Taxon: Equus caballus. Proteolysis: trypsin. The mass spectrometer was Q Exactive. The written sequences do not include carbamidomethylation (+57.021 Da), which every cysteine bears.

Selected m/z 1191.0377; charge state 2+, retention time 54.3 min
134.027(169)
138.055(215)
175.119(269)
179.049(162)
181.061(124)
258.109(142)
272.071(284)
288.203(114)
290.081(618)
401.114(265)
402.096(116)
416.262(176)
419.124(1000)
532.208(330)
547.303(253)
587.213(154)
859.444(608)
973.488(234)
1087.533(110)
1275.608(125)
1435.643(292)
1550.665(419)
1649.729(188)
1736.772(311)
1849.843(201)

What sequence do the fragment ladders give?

Neutral precursor mass: 2380.061 Da, from m/z 1191.0377 at charge 2+.

Start at 19.018 (water plus a proton) and follow the y series from the C-terminus:
y1 175.119: +156.101 = R
y2 288.203: +113.084 = L/I
y3 416.262: +128.059 = Q
y4 547.303: +131.041 = M
y 859.444: +312.141 = a gap, not read here
y 973.488: +114.044 = N
y 1087.533: +114.045 = N
y 1275.608: +188.075 = a gap, perhaps G + M, or S + T
y 1435.643: +160.035 = C(+57.02)
y 1550.665: +115.022 = D
y 1649.729: +99.064 = V
y 1736.772: +87.043 = S
y 1849.843: +113.071 = L/I
MH+ - last y ion: 531.23 = a gap, not read here

b series, read from the N-terminus, beginning at a proton (1.007):
b2 290.081: +289.074 = a gap, perhaps C(+57.02) + E
b3 419.124: +129.043 = E
b4 532.208: +113.084 = L/I

What the steps support is <289.074>ELLSVDC<188.075>NN<312.141>MQLR; they leave the rest open. Read L as L or I.

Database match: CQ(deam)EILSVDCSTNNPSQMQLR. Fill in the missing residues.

289.074: C(cam)Q(deam), 289.073 by calculation
188.075: ST, 188.080 by calculation
312.141: PSQ, 312.143 by calculation
Calculated mass 2380.046 Da; observed 2380.061 Da.

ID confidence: 99%
Identified fragments: 175.119 -> y1 | 272.071 -> b2-18 | 288.203 -> y2 | 290.081 -> b2 | 401.114 -> b3-18 | 402.096 -> b3-17 | 416.262 -> y3 | 419.124 -> b3 | 532.208 -> b4 | 547.303 -> y4 | 859.444 -> y7 | 973.488 -> y8 | 1087.533 -> y9 | 1275.608 -> y11 | 1435.643 -> y12 | 1550.665 -> y13 | 1649.729 -> y14 | 1736.772 -> y15 | 1849.843 -> y16